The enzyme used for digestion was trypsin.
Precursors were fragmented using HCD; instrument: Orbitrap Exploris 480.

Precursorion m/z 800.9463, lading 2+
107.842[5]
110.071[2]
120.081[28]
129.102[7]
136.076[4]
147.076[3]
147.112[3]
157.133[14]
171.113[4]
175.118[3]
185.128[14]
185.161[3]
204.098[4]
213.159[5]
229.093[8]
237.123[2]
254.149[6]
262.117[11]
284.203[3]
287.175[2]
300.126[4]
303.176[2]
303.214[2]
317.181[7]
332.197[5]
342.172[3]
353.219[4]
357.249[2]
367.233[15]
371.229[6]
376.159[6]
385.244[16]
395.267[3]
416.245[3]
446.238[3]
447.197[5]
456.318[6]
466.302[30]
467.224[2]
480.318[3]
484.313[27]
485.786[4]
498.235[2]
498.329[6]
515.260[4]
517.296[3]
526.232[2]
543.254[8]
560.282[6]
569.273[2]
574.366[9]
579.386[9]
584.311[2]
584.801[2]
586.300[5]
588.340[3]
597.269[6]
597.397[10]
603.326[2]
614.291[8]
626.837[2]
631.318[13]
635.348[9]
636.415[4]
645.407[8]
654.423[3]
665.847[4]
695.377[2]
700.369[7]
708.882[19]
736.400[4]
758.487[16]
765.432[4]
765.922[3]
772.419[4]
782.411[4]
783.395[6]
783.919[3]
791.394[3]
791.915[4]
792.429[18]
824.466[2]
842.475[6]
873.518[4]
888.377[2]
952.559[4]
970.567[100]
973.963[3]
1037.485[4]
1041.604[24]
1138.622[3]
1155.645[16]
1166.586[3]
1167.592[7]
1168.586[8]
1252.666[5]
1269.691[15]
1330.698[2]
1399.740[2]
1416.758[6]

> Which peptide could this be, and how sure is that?
* ALFNNAPDLAGTIRK (prob. 99%)

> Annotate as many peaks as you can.
970.57 [y9]; 120.08 [immonium F]; 1041.60 [y10]; 708.88 [y13++]; 792.43 [prec-NH3++]; 1155.65 [y11]; 758.49 [y7]; 1269.69 [y12]; 185.13 [b2]; 157.13 [a2]; 631.32 [b6]; 262.12 [internal FN]; 635.35 [y12++]; 574.37 [y5]; 229.09 [internal NN]; 645.41 [y6]; 614.29 [b6-NH3]; 543.25 [b5-NH3]; 129.10 [y1-H2O]; 700.37 [y13-NH3++]; 376.16 [internal FNN]; 560.28 [b5]; 1416.76 [y13]; 447.20 [internal FNNA]; 332.20 [b3]; 1252.67 [y12-NH3]; 952.56 [y9-H2O]; 485.79 [y9++]; 873.52 [y8]; 446.24 [b4]; 147.11 [y1]; 1138.62 [y11-NH3]; 603.33 [a6]; 626.84 [y12-NH3++]; 303.21 [y2]; 1399.74 [y13-NH3]

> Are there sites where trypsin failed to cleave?
1, namely after R14.

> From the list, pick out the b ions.
b2, b3, b4, b5 and b6.

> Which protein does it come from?
Alanine--tRNA ligase (alaS_2, A0A6N2WAC1, Bacteroides intestinalis), residues 718 to 732 (shared; other genes: 1).

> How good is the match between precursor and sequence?
The theoretical value, m/z 800.9439, yields a relative error of +3.0 ppm.